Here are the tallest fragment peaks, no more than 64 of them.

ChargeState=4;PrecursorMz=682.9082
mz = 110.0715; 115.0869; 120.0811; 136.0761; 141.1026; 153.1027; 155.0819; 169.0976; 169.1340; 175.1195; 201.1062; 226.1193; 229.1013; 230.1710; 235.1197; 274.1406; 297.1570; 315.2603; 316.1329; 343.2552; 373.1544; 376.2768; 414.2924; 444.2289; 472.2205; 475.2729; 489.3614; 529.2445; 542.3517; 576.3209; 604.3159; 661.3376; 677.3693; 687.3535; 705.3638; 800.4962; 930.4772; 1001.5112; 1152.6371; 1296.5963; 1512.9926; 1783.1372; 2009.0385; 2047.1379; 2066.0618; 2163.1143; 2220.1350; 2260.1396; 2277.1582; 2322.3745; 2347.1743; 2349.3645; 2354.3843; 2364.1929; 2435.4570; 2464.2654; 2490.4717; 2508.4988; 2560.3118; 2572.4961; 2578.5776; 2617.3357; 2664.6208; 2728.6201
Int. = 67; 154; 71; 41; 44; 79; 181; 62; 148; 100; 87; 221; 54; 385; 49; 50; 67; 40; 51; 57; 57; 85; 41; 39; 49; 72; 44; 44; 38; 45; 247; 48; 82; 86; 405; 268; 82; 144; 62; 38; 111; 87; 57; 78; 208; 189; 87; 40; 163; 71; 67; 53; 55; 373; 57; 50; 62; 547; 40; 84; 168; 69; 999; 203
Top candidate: (+229.16)-LAQQM(+15.99)ENRPSVQAALK(+229.16)LK(+229.16)
Estimated probability: 90%
Chemical formula: C111[13C]12H213N30[15N]3O33S
Mass error: -0.0 ppm
Bond coverage: 7 of 17
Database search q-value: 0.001
Protein: Chromatin target of PRMT1 protein (CHTOP, Q9Y3Y2)
Protein positions: 55-72
Species: Homo sapiens
Precursor neutral mass: 2727.604 Da
Matched peaks: {"y1 +K(+229.16)": 376.28, "y2 +L": 489.36, "y10": 1512.99, "y12 +NR": 1783.14, "b1 +(+229.16)-L": 343.26, "b2 +A": 414.29, "b3 +Q": 542.35, "y17-CH4SO": 2322.37, "b8-CH4SO": 1152.64, "a1": 315.26, "p": 2728.62, "intact tag": 230.17}

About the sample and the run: Sample source (organism): Homo sapiens. Conditions of this sample: strain: iPSC line with NKX2-1 GFP and SFTPC tdTomato reporters; material: iPSC-derived alveolar epithelial type 2 cells; genotype: doxycycline-inducible KRAS G12D in AAVS1; extract: whole proteome; tmt mix: doxycycline vs vehicle. Digestion: trypsin. Spectra were acquired on Q Exactive HF-X. Processing: isotope clusters collapsed and converted to charge 1; other peaks left as measured.